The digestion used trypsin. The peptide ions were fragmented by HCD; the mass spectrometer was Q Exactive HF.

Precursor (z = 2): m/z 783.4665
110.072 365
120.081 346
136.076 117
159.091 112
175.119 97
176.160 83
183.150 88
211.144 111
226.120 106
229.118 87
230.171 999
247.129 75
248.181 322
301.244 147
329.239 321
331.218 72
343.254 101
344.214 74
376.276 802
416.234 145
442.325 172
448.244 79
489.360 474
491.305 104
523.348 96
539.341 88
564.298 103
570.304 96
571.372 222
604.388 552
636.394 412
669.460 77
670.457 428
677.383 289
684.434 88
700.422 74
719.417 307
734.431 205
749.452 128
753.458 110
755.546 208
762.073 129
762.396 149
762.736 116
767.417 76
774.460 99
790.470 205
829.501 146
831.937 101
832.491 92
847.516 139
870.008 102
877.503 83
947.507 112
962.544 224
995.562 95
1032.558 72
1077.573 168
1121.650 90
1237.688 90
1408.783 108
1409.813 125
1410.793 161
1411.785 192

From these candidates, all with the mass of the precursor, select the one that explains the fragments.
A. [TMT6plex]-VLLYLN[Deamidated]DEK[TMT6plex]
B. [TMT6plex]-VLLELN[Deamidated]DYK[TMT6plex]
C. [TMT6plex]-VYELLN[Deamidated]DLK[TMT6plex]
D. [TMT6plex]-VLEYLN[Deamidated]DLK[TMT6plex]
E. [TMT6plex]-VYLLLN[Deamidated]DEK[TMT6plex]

Option: D; peptide: [TMT6plex]-VLEYLN[Deamidated]DLK[TMT6plex].

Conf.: 99%
Labelled peaks: {"y1": 376.276, "y2": 489.360, "y3": 604.388, "y4": 719.417, "y5": 832.491, "y6": 995.562, "y8": 1237.688, "b1": 329.239, "b2": 442.325, "b3": 571.372, "b4": 734.431, "b5": 847.516, "b6": 962.544, "b7": 1077.573, "b5-H2O": 829.501, "a1": 301.244, "precursor-H2O(2+)": 774.460, "imm Y": 136.076, "whole tag": 230.171}